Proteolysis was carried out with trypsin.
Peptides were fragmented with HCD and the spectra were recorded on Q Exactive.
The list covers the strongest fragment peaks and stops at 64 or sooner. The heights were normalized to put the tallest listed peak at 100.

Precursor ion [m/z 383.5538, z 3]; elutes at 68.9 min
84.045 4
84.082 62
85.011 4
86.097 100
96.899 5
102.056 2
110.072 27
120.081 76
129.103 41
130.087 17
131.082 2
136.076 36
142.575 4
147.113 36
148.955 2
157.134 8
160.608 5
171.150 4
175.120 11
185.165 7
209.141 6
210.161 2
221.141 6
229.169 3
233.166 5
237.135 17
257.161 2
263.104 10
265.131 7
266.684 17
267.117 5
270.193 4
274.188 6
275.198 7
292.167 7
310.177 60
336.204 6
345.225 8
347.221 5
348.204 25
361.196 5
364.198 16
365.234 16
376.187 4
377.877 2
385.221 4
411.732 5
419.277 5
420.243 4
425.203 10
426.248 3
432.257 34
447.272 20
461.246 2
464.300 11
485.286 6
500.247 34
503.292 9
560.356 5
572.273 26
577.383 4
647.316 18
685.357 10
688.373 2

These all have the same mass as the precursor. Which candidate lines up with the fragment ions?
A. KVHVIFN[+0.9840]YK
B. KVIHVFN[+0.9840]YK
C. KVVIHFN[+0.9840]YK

Answer: A

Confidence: 99%
Fragment ions: imm K-NH3 = 84.082; imm L/I = 86.097; imm H = 110.072; imm F = 120.081; y1-H2O = 129.103; y1-NH3 = 130.087; imm Y = 136.076; y1 = 147.113; internal VH-CO = 209.141; b2-H2O = 210.161; internal VH = 237.135; internal FN[+0.9840] = 263.104; y2-H2O = 292.167; y2 = 310.177; internal VHV = 336.204; b3-H2O = 347.221; b3-NH3 = 348.204; b3 = 365.234; internal IFN[+0.9840] = 376.187; parent-NH3 3+ = 377.877; b7-NH3 2+ = 411.732; b7 2+ = 420.243; y3 = 425.203; b4-NH3 = 447.272; y7 2+ = 461.246; b4 = 464.300; b5-NH3 = 560.356; y4 = 572.273; b5 = 577.383; y5 = 685.357